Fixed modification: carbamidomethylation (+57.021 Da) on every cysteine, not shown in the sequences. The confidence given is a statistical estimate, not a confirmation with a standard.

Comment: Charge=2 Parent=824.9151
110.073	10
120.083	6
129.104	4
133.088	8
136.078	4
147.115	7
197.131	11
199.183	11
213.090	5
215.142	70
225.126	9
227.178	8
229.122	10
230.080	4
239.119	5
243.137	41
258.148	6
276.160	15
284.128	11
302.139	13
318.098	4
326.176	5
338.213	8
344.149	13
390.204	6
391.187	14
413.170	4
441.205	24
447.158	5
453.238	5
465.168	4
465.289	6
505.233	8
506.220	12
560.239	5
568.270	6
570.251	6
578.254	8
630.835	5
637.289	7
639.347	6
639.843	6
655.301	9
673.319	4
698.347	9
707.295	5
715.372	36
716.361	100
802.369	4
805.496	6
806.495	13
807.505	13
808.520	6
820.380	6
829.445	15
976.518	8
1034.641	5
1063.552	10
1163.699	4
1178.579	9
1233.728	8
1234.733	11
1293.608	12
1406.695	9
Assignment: EILDDSFIPIDN[+0.9840]EK (98%)
PTMs: deamidation on N12
Formula: C73H113N15O28
Calculated mass: 1647.7879 Da
Precursor error: +16.8 ppm
Matched intensity: 63%
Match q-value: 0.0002
Protein's organism: Brochothrix thermosphacta
Peaks accounted for: 120.083 (Imm-F); 129.104 (y1-H2O); 147.115 (y1); 215.142 (a2); 225.126 (b2-H2O); 243.137 (b2); 258.148 (y2-H2O); 276.160 (y2); 318.098 (int. DDS); 326.176 (int. PID); 338.213 (b3-H2O); 344.149 (int. LDD); 391.187 (y3); 441.205 (int. PIDN[+0.9840]); 453.238 (b4-H2O); 465.168 (int. DDSF); 506.220 (y4); 568.270 (b5-H2O); 570.251 (int. PIDN[+0.9840]E); 655.301 (b6-H2O); 673.319 (b6); 698.347 (y6-H2O); 716.361 (y6); 802.369 (b7-H2O); 820.380 (b7); 829.445 (y7); 976.518 (y8); 1063.552 (y9); 1178.579 (y10); 1293.608 (y11); 1406.695 (y12)

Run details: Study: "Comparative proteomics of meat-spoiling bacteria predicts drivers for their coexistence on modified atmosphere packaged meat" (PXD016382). Digestion of the proteins employed trypsin. The instrument in this experiment was Q Exactive HF-X; ions were fragmented by HCD.